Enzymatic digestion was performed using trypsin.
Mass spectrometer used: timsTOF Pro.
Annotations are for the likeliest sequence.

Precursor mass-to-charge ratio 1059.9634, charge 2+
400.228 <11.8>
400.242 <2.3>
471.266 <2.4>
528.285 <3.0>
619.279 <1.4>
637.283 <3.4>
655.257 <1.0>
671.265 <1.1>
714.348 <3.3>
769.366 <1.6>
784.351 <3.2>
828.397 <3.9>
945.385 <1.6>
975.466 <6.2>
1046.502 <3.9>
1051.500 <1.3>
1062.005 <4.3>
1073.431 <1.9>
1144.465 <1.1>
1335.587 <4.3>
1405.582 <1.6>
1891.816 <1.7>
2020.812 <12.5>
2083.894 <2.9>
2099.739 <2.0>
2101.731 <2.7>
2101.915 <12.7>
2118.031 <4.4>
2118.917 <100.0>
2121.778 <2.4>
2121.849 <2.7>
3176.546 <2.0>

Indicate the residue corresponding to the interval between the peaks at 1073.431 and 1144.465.
Measured gap 71.034 versus residue mass 71.037: a match to alanine (A).

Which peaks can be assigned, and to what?
2118.917,precursor
400.228,y3
975.466,y9
1335.587,y12
828.397,y8
1046.502,y10
637.283,b6
714.348,y7
784.351,b7
528.285,y5
471.266,y4
1073.431,b9
1405.582,b12
619.279,b6-H2O
1144.465,b10

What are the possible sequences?
LDTGSYFC(cam)EAFNGEGAPQR (prob. 0.99)